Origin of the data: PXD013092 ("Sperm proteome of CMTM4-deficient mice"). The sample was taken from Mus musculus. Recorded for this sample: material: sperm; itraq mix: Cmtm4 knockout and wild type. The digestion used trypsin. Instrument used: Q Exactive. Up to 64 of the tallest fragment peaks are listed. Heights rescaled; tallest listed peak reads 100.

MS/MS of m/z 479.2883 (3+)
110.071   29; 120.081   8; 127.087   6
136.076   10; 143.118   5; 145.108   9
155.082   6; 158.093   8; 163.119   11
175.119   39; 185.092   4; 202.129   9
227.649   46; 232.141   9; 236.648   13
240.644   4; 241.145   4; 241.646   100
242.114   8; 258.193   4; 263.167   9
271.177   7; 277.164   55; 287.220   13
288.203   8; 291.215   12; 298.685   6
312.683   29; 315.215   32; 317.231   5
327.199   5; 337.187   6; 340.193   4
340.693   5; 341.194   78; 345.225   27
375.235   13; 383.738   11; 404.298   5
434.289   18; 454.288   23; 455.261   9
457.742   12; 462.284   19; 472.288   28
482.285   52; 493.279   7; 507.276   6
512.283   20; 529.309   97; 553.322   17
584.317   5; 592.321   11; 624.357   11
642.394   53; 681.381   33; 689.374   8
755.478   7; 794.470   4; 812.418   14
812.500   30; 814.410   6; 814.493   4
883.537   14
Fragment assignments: 110.071 (Imm-H), 127.087 (internal-GP-CO), 145.108 (intact tag), 155.082 (internal-GP), 158.093 (y1-NH3+), 175.119 (y1+), 185.092 (internal-PS), 232.141 (b1+), 236.648 (y4++), 241.646 (b3++), 242.114 (internal-GPS), 271.177 (y2-NH3+), 277.164 (b4++), 288.203 (y2+), 312.683 (b5++), 317.231 (a2+), 341.194 (b6++), 345.225 (b2+), 375.235 (y3+), 454.288 (a3+), 455.261 (y4-NH3+), 472.288 (y4+), 482.285 (b3+), 512.283 (y5-NH3+), 529.309 (y5+), 553.322 (b4+), 624.357 (b5+), 642.394 (y6+), 681.381 (b6+), 755.478 (y7+), 794.470 (b7+), 812.500 (y8+), 883.537 (y9+)
Shortlist:
1) [+144.1021]-SLHAAGLLGPSLR (confidence 0.99)
Modifications: an iTRAQ 4-plex tag on the N-terminus | Chemical formula: C61[13C]3H110N19[15N]O17 | Calculated mass: 1434.8429 Da | Error: +0.1 ppm | Matched intensity: 73% | Cleavages seen: 12 of 12 | Taxon: Mus musculus | Neutral mass: 1434.843 Da | Stretches of unproven order: none